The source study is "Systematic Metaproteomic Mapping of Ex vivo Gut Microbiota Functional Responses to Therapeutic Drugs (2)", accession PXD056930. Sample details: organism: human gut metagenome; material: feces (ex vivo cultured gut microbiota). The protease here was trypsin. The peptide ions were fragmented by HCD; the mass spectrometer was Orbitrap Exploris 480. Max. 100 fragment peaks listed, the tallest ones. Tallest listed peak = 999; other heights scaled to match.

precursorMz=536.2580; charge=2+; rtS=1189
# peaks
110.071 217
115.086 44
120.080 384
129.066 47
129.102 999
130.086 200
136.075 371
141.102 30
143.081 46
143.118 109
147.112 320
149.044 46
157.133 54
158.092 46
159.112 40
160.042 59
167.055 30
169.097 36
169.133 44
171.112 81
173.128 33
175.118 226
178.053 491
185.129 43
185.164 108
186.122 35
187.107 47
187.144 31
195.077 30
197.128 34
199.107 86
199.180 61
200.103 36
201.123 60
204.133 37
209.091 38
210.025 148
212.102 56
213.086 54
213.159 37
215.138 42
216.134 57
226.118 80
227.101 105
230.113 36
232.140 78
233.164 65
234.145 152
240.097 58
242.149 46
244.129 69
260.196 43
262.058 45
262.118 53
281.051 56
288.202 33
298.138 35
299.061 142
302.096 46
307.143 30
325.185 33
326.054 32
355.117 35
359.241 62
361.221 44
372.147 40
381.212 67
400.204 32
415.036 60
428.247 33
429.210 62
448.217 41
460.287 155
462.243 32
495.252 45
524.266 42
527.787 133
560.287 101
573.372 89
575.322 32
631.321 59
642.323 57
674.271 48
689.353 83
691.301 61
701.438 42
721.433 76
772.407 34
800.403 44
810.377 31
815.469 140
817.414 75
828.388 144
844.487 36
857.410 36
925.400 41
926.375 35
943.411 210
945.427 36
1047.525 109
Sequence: KDGEFNFSK
Match confidence: confident
Alternative assignments: none found
PTMs: none; Calculated mass: 1070.5033 Da; Precursor error: -1.7 ppm; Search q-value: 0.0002; Order not shown by the fragments: G3-E4
Explained peaks:
- y1-H2O, 129.102
- imm. F, 120.080
- y1, 147.112
- y8, 943.411
- y1-NH3, 130.086
- y2, 234.145
- y7, 828.388
- b2-NH3, 227.101
- b2-H2O, 226.118
- b2, 244.129
- y3, 381.212
- b6, 691.301
- a2, 216.134
- y5, 642.323
- b6-NH3, 674.271
- internal DGE, 302.096
- y4, 495.252
- b8, 925.400
- y8-NH3, 926.375
- y7-H2O, 810.377